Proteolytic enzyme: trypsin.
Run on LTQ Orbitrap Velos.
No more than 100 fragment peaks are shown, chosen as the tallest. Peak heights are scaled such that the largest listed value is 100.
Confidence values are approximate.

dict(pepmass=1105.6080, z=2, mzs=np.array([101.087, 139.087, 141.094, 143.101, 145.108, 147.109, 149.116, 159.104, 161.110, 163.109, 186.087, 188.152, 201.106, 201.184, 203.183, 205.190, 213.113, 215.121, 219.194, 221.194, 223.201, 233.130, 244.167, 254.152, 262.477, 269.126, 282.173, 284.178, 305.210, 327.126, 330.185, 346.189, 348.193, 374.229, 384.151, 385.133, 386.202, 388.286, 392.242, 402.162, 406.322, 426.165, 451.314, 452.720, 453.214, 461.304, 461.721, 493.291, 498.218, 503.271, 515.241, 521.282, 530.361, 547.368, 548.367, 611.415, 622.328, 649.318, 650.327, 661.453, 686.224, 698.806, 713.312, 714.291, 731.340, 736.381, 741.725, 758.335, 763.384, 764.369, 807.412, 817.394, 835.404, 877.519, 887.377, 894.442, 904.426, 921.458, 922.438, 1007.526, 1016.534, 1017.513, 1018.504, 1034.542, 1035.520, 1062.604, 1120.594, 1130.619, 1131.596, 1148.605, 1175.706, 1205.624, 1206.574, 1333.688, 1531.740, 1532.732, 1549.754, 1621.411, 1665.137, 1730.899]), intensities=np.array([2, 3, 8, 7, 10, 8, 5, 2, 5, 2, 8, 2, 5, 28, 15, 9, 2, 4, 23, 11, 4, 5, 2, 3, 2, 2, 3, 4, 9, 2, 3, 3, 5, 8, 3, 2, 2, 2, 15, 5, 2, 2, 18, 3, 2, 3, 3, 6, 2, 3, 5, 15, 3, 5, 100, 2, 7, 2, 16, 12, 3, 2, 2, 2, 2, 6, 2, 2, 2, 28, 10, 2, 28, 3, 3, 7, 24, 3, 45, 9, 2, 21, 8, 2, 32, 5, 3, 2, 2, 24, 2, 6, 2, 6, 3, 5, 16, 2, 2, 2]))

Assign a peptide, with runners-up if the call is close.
{"[iTRAQ8plex]-SEENASLIGQTDIPK[iTRAQ8plex]": "99%"}

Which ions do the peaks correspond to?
[(451.314, "y1"), (548.367, "y2"), (661.453, "y3"), (877.519, "y5"), (1062.604, "y7"), (392.242, "b1"), (521.282, "b2"), (650.327, "b3"), (764.369, "b4"), (835.404, "b5"), (922.438, "b6"), (1035.520, "b7"), (1148.605, "b8"), (1205.624, "b9"), (1333.688, "b10"), (1549.754, "b12"), (530.361, "y2-H2O"), (503.271, "b2-H2O"), (817.394, "b5-H2O"), (904.426, "b6-H2O"), (1017.513, "b7-H2O"), (1531.740, "b12-H2O"), (1532.732, "b12-NH3"), (493.291, "a2"), (622.328, "a3"), (807.412, "a5"), (894.442, "a6"), (1007.526, "a7"), (186.087, "int NA"), (386.202, "int NASL"), (402.162, "int ENAS"), (305.210, "cleaved tag")]

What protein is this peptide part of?
Uncharacterized protein (PTTT1_LOCUS12891, A0A8J9S1Z5), residues 221 to 235.

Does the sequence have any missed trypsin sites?
There are none.

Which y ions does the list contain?
y1, y2, y3, y5 and y7.

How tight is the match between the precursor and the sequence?
The computed m/z is 1105.6099; the error is therefore -1.7 ppm.